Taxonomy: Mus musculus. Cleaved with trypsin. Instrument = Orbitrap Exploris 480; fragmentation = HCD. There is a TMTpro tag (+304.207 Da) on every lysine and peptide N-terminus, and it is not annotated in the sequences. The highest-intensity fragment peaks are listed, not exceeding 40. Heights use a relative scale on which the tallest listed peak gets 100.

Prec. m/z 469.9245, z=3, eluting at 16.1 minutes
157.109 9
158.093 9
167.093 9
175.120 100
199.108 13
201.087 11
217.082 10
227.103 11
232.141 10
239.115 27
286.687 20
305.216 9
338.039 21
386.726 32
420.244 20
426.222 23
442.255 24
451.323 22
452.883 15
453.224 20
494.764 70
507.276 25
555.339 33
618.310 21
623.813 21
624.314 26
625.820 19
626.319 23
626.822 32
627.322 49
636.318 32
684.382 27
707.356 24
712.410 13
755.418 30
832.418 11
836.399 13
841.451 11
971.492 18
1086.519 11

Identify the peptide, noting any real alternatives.
DSEAELQRR (confident, 99%)

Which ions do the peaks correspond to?
175.120: y1; 494.764: y8²⁺; 555.339: y4-NH3; 386.726: y6²⁺; 636.318: b3; 755.418: y6-NH3; 684.382: y5-NH3; 507.276: b2; 442.255: y3-NH3; 707.356: b4; 618.310: b3-H2O; 420.244: b1; 286.687: y4²⁺; 971.492: y8-NH3; 836.399: b5; 201.087: int EA; 217.082: int SE; 157.109: y1-H2O; 305.216: whole tag; 158.093: y1-NH3

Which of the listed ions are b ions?
b1, b2, b3, b4 and b5.

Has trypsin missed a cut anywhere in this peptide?
missed=1; after R8.

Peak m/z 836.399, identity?
mz=836.399; ion=b5; description=the first 5 residues (DSEAE), charge 1+